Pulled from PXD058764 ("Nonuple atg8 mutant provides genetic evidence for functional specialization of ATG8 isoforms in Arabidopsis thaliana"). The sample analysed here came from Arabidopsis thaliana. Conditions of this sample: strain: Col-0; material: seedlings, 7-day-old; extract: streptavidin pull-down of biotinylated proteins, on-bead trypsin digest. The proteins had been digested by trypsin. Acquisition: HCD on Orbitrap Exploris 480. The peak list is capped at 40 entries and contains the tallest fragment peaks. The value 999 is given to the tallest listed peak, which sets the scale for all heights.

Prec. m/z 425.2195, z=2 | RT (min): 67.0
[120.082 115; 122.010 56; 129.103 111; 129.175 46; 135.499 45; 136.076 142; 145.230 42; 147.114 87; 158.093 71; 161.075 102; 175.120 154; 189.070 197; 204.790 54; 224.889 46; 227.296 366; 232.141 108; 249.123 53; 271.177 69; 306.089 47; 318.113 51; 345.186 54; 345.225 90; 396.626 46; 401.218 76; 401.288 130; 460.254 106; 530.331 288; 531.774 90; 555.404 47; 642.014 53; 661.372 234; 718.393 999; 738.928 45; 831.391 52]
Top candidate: MGMELLR, very high
PTMs: none
Chemical formula: C35H64N10O10S2
Theoretical neutral mass: 848.4248 Da
Mass error: -0.5 ppm
Backbone bonds with an ion: 5 of 6
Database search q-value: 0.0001
Source protein: Protein C2-DOMAIN ABA-RELATED 10 (CAR10, Q9ZVF1)
Location: 100-106
Matched peaks: 718.393 [y6], 530.331 [y4], 661.372 [y5], 189.070 [b2], 175.120 [y1], 401.288 [y3], 161.075 [a2], 158.093 [y1-NH3], 271.177 [y2-NH3], 318.113 [internal-GME]